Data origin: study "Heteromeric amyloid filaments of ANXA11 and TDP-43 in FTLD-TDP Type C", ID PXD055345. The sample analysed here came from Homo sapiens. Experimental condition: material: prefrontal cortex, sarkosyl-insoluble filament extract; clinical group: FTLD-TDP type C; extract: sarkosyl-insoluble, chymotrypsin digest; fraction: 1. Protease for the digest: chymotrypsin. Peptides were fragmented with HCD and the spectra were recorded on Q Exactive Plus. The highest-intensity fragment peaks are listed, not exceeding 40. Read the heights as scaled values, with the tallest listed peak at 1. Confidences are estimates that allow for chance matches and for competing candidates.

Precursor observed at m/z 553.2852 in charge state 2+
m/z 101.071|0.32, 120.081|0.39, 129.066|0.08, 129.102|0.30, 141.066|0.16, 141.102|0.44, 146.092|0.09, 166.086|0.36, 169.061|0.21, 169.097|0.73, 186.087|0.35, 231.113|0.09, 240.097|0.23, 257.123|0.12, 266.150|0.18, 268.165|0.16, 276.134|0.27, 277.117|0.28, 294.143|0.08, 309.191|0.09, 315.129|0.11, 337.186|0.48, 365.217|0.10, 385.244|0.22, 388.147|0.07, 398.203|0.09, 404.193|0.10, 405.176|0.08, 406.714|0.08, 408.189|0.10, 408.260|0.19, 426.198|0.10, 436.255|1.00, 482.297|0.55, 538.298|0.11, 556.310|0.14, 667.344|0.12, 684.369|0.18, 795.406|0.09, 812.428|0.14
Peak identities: 166.09: y1 +F; 294.14: y2 +Q; 186.09: b2 +AN; 315.13: b3 +E; 556.31: b5 +KL; 684.37: b6 +Q; 812.43: b7 +Q; 406.71: b7(2+); 276.13: y2-H2O; 277.12: y2-NH3; 404.19: y3-H2O; 405.18: y3-NH3; 169.06: b2-NH3; 426.20: b4-NH3; 538.30: b5-H2O; 667.34: b6-NH3; 795.41: b7-NH3; 398.20: b7-NH3(2+); 101.07: imm. Q; 120.08: imm. F
Proposed peptide: ANEKLQQQF
ID confidence: very high, 99%
Not ruled out: none in contention
Mods: none; Theoretical neutral mass: 1104.5564 Da; Intensity explained: 40%; Backbone bonds with an ion: 6 of 8; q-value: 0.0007; Precursor neutral mass: 1104.556 Da; Stretches of unproven order: A1-N2, K4-L5